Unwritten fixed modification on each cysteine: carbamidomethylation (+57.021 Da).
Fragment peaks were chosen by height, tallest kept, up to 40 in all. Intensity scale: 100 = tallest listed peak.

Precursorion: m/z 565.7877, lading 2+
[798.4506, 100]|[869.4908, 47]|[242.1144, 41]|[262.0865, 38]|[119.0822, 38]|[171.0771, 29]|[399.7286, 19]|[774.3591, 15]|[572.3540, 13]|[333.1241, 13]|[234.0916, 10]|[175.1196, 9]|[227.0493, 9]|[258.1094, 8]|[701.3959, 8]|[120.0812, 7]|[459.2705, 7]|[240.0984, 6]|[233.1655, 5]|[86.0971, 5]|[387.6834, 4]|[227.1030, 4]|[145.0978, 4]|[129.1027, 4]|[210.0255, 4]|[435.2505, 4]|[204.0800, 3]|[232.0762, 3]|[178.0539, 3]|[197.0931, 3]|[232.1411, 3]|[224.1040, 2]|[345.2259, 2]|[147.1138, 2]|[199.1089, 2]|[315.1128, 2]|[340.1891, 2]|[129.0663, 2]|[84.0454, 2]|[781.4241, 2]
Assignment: TCAPEINAVR
Estimated probability: 0.99
Theoretical neutral mass: 1129.5550 Da
Observed mass: 1129.561 Da
Order not shown by the fragments: T1-C2, A8-V9
What each peak is:
- 84.05: E-H2O immonium
- 86.10: L/I immonium
- 175.12: y(1)
- 199.11: int. PE-CO
- 204.08: int. CA-CO
- 227.10: int. PE
- 232.08: int. CA
- 234.09: a(2)
- 262.09: b(2)
- 315.11: b(3)-H2O
- 333.12: b(3)
- 340.19: int. PEI
- 345.23: y(3)
- 399.73: y(7)++
- 435.25: y(8)++
- 459.27: y(4)
- 572.35: y(5)
- 701.40: y(6)
- 781.42: y(7)-NH3
- 798.45: y(7)
- 869.49: y(8)

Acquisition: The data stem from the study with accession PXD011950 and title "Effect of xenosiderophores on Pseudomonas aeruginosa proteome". Source species: Pseudomonas aeruginosa PAO1. Sample conditions: strain: PAO1; material: cell lysate; medium: iron-starvation medium. The digesting enzyme was trypsin. The mass spectrometer was Q Exactive.